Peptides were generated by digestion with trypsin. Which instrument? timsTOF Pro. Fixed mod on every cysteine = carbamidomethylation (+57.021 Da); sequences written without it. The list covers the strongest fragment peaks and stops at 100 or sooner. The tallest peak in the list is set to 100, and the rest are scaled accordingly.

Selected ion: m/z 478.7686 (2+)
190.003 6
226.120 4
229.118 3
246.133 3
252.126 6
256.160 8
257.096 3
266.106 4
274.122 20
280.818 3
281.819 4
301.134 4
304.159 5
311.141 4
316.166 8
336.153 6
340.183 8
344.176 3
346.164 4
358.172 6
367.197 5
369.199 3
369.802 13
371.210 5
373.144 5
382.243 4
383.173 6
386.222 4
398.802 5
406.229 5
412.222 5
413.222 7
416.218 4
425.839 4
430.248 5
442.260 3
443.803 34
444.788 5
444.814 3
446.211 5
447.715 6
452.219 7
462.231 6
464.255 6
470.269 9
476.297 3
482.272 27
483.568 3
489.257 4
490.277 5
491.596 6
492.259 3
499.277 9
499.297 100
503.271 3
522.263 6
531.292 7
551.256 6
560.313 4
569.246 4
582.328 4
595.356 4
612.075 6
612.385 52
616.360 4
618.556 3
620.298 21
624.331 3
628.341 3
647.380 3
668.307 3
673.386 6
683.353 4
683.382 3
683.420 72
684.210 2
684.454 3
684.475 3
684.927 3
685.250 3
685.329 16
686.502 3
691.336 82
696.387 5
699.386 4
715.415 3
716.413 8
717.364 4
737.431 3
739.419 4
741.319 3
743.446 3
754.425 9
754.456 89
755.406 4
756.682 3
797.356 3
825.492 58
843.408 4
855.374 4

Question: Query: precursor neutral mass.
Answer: 955.523 Da, calculated as (m/z − 1.00728) × 2.

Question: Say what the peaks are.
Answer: 499.297: y(4), 612.385: y(5) +L, 683.420: y(6) +A, 754.456: y(7) +A, 825.492: y(8) +A, 274.122: b(3) +MAA, 683.353: b(7), 482.272: y(4)-NH3, 595.356: y(5)-NH3, 737.431: y(7)-NH3, 226.120: internal-PQ

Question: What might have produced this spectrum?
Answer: {"MAAALPQVR": "99%"}
Probably co-isolated: TYAMAGWR [z=2] - 336.153: b(3), 489.257: y(4), 620.298: y(5), 691.336: y(6)